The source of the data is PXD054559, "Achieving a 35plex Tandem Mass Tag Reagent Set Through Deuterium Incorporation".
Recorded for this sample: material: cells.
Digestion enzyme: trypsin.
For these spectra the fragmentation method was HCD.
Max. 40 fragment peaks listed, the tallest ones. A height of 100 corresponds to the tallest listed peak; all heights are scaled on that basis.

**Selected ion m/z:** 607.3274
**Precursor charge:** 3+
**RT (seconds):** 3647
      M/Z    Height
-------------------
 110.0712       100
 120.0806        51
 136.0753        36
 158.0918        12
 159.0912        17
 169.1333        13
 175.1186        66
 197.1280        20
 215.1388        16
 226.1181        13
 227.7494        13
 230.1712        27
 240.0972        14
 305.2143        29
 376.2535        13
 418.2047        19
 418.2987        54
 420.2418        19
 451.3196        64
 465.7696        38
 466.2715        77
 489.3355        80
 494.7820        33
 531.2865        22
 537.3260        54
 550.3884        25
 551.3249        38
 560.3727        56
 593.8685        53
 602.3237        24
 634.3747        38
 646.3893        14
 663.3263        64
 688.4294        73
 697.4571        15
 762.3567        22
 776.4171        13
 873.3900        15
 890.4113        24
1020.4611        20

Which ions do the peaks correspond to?
158.0918 → y1-NH3
175.1186 → y1
305.2143 → tag ion
418.2047 → y3
418.2987 → b1
489.3355 → b2
531.2865 → y4
560.3727 → b3
602.3237 → y5
688.4294 → b4
762.3567 → y6
873.3900 → y7-NH3
890.4113 → y7

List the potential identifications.
(+304.21)-LAAQLEQC(+57.02)ALQDR
ID confidence: 99%

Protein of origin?
Proline/serine-rich coiled-coil protein 1 (PSRC1, Q6PGN9), residues 84 to 96.

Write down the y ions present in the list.
y1, y3, y4, y5, y6 and y7.

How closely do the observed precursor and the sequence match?
Calculated m/z 607.3267 implies an error of +1.2 ppm.